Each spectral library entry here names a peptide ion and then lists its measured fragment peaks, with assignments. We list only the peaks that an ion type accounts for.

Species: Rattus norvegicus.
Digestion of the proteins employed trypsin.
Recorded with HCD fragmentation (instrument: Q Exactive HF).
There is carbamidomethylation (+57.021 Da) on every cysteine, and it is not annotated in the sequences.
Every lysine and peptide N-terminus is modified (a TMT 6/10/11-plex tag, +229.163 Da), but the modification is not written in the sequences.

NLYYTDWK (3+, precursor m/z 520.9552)
• 136.076; 999 = imm Y
• 159.092; 263 = imm W
• 217.084; 40 = internal TD
• 230.170; 197 = intact tag
• 273.168; 114 = y(2)-NH3 2+
• 344.213; 158 = b(1)
• 376.276; 610 = y(1)
• 429.304; 87 = a(2)
• 457.298; 494 = b(2)
• 562.356; 433 = y(2)
• 592.367; 79 = a(3)
• 620.362; 547 = b(3)
• 677.384; 175 = y(3)
• 755.431; 43 = a(4)
• 778.431; 94 = y(4)
• 783.423; 134 = b(4)
• 999.500; 70 = b(6)
Assignment confidence: confident

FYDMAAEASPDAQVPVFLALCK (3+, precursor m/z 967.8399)
• 169.134; 110 = internal VP-CO
• 197.129; 111 = internal VP
• 213.087; 192 = internal PD
• 230.171; 72 = intact tag
• 284.124; 199 = internal PDA
• 344.199; 134 = internal PVF
• 371.158; 77 = internal ASPD
• 376.276; 166 = y(1)
• 412.183; 412 = internal PDAQ
• 457.282; 130 = internal PVFL
• 511.254; 83 = internal PDAQV
• 528.321; 132 = internal PVFLA
• 536.306; 313 = y(2)
• 588.854; 77 = y(8) 2+
• 649.389; 286 = y(3)
• 655.327; 95 = b(3)
• 720.429; 292 = y(4)
• 786.372; 78 = b(4)
• 833.516; 150 = y(5)
• 857.414; 192 = b(5)
• 928.444; 182 = b(6)
• 980.579; 121 = y(6)
• 1057.487; 214 = b(7)
• 1128.531; 297 = b(8)
• 1176.703; 999 = y(8)
• 1197.541; 113 = b(9)-H2O
• 1215.561; 562 = b(9)
• 1626.733; 88 = b(13)
• 1725.807; 83 = b(14)
Assignment confidence: confident

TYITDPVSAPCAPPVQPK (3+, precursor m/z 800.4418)
• 230.096; 67 = internal PC-CO
• 230.171; 127 = intact tag
• 258.091; 214 = internal PC
• 266.151; 206 = internal APP
• 294.182; 51 = internal PPV
• 325.188; 44 = internal PVQ
• 329.128; 236 = internal APC
• 376.276; 184 = y(1)
• 399.258; 50 = y(5) 2+
• 422.241; 131 = internal PPVQ
• 447.785; 999 = y(6) 2+
• 473.330; 794 = y(2)
• 494.281; 59 = b(2)
• 584.365; 67 = y(3)-NH3
• 601.389; 107 = y(3)
• 607.367; 120 = b(3)
• 611.847; 115 = y(9) 2+
• 700.457; 47 = y(4)
• 708.415; 91 = b(4)
• 797.510; 203 = y(5)
• 823.442; 848 = b(5)
• 894.563; 688 = y(6)
• 965.604; 71 = y(7)
• 1019.564; 154 = b(7)
• 1088.585; 101 = b(8)-H2O
• 1106.598; 121 = b(8)
• 1159.623; 165 = b(9)-H2O
• 1177.634; 209 = b(9)
• 1222.687; 124 = y(9)
• 1505.765; 47 = b(12)
Assignment confidence: confident